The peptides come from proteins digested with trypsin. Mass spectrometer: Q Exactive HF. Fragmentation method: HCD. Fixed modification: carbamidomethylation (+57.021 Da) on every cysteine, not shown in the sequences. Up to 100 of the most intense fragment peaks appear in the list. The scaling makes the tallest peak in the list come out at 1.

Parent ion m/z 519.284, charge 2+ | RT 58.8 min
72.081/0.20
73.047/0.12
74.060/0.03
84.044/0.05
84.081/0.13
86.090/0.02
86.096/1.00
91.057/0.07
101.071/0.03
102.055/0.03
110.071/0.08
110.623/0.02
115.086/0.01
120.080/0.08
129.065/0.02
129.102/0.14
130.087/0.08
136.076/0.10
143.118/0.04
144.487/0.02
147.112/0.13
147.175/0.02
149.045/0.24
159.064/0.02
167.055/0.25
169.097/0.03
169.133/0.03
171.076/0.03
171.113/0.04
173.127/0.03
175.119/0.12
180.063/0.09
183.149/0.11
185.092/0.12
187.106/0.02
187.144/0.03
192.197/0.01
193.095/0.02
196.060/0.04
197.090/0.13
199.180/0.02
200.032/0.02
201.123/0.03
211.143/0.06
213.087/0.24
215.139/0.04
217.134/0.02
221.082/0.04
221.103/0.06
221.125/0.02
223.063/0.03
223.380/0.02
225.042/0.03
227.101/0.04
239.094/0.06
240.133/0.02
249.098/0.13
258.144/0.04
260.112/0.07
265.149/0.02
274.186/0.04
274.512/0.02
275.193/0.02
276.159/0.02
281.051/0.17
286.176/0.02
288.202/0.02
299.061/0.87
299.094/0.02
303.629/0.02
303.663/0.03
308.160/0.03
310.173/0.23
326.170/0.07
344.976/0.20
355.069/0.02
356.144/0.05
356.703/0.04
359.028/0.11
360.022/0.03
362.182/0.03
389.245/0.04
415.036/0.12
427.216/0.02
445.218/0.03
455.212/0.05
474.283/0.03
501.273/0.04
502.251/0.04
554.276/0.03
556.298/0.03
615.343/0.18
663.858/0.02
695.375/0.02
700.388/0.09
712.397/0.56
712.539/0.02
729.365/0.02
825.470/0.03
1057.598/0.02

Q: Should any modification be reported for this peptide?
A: No, none.

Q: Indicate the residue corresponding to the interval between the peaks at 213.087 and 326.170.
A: A difference of 113.083 is observed; it matches leucine or isoleucine (L/I), residue mass 113.084.

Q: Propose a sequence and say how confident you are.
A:
1. DPIPPELTR	fairly confident

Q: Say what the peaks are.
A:
175.119 → y1
389.245 → y3
615.343 → y5
712.397 → y6
356.703 → y6^2
213.087 → b2
326.170 → b3
695.375 → y6-NH3
308.160 → b3-H2O
185.092 → a2
74.060 → Imm-T
84.044 → Imm-E-H2O
86.096 → Imm-L/I
102.055 → Imm-E

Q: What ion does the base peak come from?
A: That peak, m/z 86.096, is Imm-L/I: the immonium ion of leucine or isoleucine.

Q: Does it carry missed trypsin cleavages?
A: Missed cleavages: none.